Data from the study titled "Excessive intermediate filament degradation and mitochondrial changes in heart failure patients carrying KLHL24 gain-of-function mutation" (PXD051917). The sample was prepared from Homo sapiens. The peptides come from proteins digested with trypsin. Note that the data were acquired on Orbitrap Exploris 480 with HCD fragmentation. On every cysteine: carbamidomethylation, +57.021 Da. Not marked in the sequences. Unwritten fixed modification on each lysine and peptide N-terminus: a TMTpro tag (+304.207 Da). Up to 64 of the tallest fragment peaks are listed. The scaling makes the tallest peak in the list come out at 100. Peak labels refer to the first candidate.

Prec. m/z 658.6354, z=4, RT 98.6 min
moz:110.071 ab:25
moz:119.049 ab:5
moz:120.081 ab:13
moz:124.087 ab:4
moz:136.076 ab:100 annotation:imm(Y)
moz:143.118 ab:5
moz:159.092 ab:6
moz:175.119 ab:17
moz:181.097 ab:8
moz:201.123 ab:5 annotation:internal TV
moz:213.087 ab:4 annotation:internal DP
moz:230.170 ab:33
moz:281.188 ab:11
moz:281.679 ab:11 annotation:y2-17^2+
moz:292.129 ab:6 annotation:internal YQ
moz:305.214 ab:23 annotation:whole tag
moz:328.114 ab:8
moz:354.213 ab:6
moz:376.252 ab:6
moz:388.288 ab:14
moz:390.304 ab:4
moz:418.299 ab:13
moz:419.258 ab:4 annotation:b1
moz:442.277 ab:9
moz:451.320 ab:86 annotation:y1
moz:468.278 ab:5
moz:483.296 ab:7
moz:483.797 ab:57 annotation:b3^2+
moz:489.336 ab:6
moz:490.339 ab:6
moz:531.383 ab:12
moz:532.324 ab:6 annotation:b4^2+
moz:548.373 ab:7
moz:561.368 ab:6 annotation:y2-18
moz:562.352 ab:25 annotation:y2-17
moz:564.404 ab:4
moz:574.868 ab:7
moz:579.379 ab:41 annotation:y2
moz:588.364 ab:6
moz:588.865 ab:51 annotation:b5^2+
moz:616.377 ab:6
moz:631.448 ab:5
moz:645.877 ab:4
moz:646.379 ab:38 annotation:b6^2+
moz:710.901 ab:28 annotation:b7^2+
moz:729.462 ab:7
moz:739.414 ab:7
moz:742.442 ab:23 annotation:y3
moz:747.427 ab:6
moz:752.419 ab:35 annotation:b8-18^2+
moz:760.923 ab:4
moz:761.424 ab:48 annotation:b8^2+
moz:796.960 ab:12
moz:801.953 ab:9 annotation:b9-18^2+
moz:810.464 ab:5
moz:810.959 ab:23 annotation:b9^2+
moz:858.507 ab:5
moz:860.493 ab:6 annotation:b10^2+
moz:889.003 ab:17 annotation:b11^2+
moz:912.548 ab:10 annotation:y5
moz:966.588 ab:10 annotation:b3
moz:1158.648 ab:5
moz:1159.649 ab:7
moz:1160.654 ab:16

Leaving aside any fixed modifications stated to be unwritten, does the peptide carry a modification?
Yes. What should be reported: deamidation on N6.

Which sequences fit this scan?
NKDPLN(deam)ETVVGLYQK [confident]

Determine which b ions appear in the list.
b1, b3, b4, b5, b6, b7, b8, b9, b10 and b11.

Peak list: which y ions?
y1, y2, y3 and y5.